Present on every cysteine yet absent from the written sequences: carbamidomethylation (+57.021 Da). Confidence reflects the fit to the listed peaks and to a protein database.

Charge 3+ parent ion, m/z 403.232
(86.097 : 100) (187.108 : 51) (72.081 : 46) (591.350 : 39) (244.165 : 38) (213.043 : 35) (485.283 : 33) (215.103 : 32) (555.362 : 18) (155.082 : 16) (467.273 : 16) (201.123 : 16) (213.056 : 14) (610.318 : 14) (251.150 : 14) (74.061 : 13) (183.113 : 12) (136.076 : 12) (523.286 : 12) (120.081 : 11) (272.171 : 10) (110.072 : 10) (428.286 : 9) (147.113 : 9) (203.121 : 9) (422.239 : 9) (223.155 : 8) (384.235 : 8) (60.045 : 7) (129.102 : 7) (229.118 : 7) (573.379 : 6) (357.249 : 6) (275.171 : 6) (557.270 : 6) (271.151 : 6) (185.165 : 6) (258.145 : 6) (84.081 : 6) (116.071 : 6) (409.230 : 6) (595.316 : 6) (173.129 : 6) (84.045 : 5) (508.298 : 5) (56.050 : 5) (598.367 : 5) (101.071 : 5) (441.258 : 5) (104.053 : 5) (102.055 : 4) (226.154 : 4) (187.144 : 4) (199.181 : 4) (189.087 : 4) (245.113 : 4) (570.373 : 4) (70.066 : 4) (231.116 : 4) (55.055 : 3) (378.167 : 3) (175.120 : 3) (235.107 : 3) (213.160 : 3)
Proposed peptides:
1. NRLTLSTFQK, almost certain, 99%
Share of listed intensity explained: 36%; Bond coverage: 8 of 9; Species: Cryptococcus neoformans; Neutral mass: 1206.674 Da
Peak identities: 86.097 is L/I immonium; 485.283 is b4; 467.273 is b4-H2O; 610.318 is y5; 74.061 is y1^2+; 523.286 is y4; 120.081 is F immonium; 147.113 is y1; 422.239 is y3; 384.235 is b3; 60.045 is S immonium; 129.102 is y1-H2O; 275.171 is y2; 271.151 is b2; 258.145 is y2-NH3; 84.081 is K-NH3 immonium; 84.045 is Q-NH3 immonium; 598.367 is b5; 101.071 is Q immonium; 570.373 is a5

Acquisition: The sample originates from Cryptococcus neoformans VNI. For digestion, trypsin was used. Mass spectrometer: Q Exactive HF.